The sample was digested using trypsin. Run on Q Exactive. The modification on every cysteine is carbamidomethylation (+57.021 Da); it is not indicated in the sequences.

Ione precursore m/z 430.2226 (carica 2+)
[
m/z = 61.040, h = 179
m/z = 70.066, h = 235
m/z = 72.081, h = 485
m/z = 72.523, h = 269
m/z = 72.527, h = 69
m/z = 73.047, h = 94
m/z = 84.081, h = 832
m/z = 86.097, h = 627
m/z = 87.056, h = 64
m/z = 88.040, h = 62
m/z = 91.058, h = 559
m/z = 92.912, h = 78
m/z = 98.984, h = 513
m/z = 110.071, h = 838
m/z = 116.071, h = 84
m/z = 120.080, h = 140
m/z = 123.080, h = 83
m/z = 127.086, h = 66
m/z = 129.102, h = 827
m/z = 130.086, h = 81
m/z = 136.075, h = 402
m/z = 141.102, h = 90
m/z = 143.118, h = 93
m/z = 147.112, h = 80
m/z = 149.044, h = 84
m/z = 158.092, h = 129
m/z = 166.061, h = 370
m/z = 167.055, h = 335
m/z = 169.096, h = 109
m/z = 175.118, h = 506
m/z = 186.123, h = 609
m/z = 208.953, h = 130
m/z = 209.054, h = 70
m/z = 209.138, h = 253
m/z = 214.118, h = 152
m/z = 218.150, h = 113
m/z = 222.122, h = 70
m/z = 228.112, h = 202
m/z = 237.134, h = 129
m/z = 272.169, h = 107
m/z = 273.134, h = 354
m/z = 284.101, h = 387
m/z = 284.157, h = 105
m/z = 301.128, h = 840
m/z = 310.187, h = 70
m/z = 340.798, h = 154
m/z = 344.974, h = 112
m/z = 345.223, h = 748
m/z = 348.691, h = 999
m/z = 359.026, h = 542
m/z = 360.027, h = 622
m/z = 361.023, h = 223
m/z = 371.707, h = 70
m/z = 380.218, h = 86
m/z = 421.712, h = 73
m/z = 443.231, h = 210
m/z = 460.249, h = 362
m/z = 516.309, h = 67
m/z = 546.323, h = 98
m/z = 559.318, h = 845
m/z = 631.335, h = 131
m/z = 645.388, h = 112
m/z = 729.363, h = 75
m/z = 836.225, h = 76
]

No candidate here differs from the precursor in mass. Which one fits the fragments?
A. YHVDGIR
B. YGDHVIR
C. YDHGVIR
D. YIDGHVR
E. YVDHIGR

Candidate A, YHVDGIR. The number of matched b and y ions is 6 for A, 2 for B, 2 for C, 2 for D and 3 for E.

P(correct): 0.99
Explained peaks: imm V at 72.081 | imm L/I at 86.097 | imm D at 88.040 | imm H at 110.071 | imm Y at 136.075 | y_1-NH3 at 158.092 | y_1 at 175.118 | internal HV-CO at 209.138 | internal HV at 237.134 | a_2 at 273.134 | b_2 at 301.128 | y_3 at 345.223 | y_6^2 at 348.691 | precursor-NH3^2 at 421.712 | y_4 at 460.249 | y_5 at 559.318